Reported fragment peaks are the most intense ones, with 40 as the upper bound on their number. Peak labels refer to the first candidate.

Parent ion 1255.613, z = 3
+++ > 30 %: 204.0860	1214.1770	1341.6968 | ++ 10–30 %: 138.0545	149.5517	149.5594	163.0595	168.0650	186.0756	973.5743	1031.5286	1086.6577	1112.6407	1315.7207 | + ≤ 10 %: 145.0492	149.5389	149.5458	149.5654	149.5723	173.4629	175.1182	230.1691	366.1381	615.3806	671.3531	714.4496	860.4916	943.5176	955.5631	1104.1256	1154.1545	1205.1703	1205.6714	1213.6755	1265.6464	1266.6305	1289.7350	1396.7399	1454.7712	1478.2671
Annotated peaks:
| m/z | ion |
|---|---|
| 175.1182 | y(1) +R |
| 615.3806 | y(5) |
| 714.4496 | y(6) +V |
| 943.5176 | y(8) +ND |
| 1341.6968 | y(12) |
| 671.3531 | y(12)++ |
| 1454.7712 | y(13) +L |
| 138.0545 | ox HexNAc fragment |
| 168.0650 | ox HexNAc-2H2O |
| 186.0756 | ox HexNAc-H2O |
| 204.0860 | ox HexNAc |
| 366.1381 | ox HexHexNAc |
| 1112.6407 | Y0++ |
| 1214.1770 | Y1++ |
| 1315.7207 | Y2++ |
| 1396.7399 | Y3++ |
| 230.1691 | cleaved tag |
Ranked matches:
1) (+229.16)-VN(+1540.53)ITILPATENDVVEIVR	0.90
Modified residues: a TMT 6/10/11-plex tag on the N-terminus and an N-glycan of composition HexNAc2Hex7 on N2
Chemical formula: C154[13C]4H267N26[15N]O76
Theoretical neutral mass: 3763.7963 Da
Protein match: Putative FAD binding protein (CTHT_0046740, G0S9Q6)
Position in protein: 87-104
Species: Chaetomium thermophilum
Order not shown by the fragments: V1-I5, P7-E10, N11-D12, V14-V17

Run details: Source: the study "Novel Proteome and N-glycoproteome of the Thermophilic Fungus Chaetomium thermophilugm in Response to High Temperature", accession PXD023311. The sample is from Thermochaetoides thermophila. Sample conditions: strain: CGMCC 3.17990; material: mycelium; medium: CCM medium; time: 3 days growth; temperature: 30, 50 and 55 °C mixed in one TMT set; fraction: 18. For digestion, trypsin was used. Instrument: Q Exactive Plus; fragmentation: HCD.